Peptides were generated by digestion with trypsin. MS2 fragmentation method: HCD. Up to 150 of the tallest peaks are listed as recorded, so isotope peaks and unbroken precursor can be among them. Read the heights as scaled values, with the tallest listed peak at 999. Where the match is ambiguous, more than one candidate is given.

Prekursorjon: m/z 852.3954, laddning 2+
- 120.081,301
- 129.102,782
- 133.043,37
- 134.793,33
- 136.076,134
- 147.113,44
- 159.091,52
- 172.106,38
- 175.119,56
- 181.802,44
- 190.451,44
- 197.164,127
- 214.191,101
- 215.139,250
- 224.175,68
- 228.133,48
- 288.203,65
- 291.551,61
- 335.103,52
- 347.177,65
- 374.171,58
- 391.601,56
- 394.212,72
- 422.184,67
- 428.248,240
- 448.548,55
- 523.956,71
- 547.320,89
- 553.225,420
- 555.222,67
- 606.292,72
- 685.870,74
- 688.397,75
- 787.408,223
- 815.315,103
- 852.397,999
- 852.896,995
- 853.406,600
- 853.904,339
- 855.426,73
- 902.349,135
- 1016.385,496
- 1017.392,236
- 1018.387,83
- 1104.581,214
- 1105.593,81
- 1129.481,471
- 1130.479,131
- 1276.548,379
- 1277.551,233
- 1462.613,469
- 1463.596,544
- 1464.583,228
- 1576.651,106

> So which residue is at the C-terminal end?
Residue: arginine (R).

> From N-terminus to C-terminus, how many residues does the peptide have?
14 amino acid residues.

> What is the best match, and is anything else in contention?
KIADFLNSFDMSC[Carbamidomethyl]R
Chance of being right: 0.99

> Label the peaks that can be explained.
175.12,y1
422.18,y3
553.23,y4
815.32,y6
902.35,y7
1016.39,y8
1129.48,y9
1276.55,y10
1462.61,y12
428.25,b4
688.40,b6
224.18,b2-H2O
214.19,a2
852.40,prec^2
228.13,LN internal
120.08,immonium F
133.04,immonium C(cam)
852.90,prec^2 iso1
1017.39,y8 iso1
1018.39,y8 iso2
1130.48,y9 iso1
1277.55,y10 iso1

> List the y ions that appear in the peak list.
y1, y3, y4, y6, y7, y8, y9, y10 and y12.

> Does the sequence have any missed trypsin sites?
Number missed: 1, directly after K1.

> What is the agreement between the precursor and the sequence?
Expected m/z 852.3976; deviation -2.6 ppm.